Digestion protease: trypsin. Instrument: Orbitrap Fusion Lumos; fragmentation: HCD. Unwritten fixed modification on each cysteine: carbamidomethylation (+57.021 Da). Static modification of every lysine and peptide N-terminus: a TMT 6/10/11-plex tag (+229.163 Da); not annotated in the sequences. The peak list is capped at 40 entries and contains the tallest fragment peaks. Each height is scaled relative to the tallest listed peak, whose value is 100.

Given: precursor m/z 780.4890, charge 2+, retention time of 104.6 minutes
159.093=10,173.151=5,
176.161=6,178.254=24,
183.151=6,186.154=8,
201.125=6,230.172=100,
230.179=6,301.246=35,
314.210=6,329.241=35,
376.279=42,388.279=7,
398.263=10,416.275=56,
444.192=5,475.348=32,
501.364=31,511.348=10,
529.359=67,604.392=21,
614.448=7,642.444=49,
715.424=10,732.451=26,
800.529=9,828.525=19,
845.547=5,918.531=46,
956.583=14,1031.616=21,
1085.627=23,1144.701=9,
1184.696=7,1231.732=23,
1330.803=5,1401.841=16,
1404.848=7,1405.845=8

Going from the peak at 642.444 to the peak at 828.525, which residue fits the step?
The gap comes to 186.081. The residue that fits is tryptophan (W), residue mass 186.079.

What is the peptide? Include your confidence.
VSIIWQEVK
Certainty: firm

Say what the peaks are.
376.279 -> y1, 475.348 -> y2, 604.392 -> y3, 732.451 -> y4, 918.531 -> y5, 1031.616 -> y6, 1144.701 -> y7, 1231.732 -> y8, 329.241 -> b1, 416.275 -> b2, 529.359 -> b3, 642.444 -> b4, 828.525 -> b5, 956.583 -> b6, 1085.627 -> b7, 1184.696 -> b8, 715.424 -> y4-NH3, 398.263 -> b2-H2O, 511.348 -> b3-H2O, 301.246 -> a1, 388.279 -> a2, 501.364 -> a3, 614.448 -> a4, 800.529 -> a5, 201.125 -> internal-SI, 314.210 -> internal-SII, 444.192 -> internal-WQE, 159.093 -> Imm-W, 230.172 -> whole tag

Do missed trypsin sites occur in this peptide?
There are none.